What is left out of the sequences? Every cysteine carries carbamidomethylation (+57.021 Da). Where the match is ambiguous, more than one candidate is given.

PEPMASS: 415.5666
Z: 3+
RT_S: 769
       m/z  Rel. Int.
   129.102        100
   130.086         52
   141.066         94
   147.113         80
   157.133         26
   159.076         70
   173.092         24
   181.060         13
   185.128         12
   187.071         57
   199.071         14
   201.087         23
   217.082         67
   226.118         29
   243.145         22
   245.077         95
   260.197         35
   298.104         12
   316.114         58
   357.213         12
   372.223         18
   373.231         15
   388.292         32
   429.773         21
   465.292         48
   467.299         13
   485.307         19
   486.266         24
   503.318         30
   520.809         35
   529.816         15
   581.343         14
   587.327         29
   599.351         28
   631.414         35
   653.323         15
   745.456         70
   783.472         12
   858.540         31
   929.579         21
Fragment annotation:
- 147.113: y1
- 260.197: y2
- 388.292: y3
- 503.318: y4
- 631.414: y5
- 745.456: y6
- 373.231: y6^2+
- 858.540: y7
- 429.773: y7^2+
- 929.579: y8
- 465.292: y8^2+
- 529.816: y9^2+
- 587.327: y10^2+
- 187.071: b2
- 316.114: b3
- 129.102: y1-H2O
- 130.086: y1-NH3
- 485.307: y4-H2O
- 520.809: y9-H2O^2+
- 298.104: b3-H2O
- 159.076: a2
- 157.133: internal AL-CO
- 173.092: internal EA-CO
- 185.128: internal AL
- 201.087: internal EA
- 217.082: internal DE-CO
- 243.145: internal NK
- 245.077: internal DE
- 357.213: internal DKI
- 372.223: internal KDK
- 486.266: internal NKDK
Top candidate: ADEALNKDKIK (0.99)
Modifications: none | Elemental formula: C53H93N15O19 | Calculated mass: 1243.6772 Da | Precursor mass error: +0.6 ppm | Intensity explained: 84% | From protein: DNA mismatch repair protein Msh6 (MSH6, P52701) | Organism: Homo sapiens

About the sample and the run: The biological source of the sample is Homo sapiens. The sample: clinical group: histologically normal; time: fetal; material: ovary; extract: basic reversed-phase peptide fractionation; method: basic reversed-phase fractionation, LTQ Orbitrap Elite; fraction: 08. Enzymatic digestion was performed using trypsin. For these spectra the fragmentation method was HCD.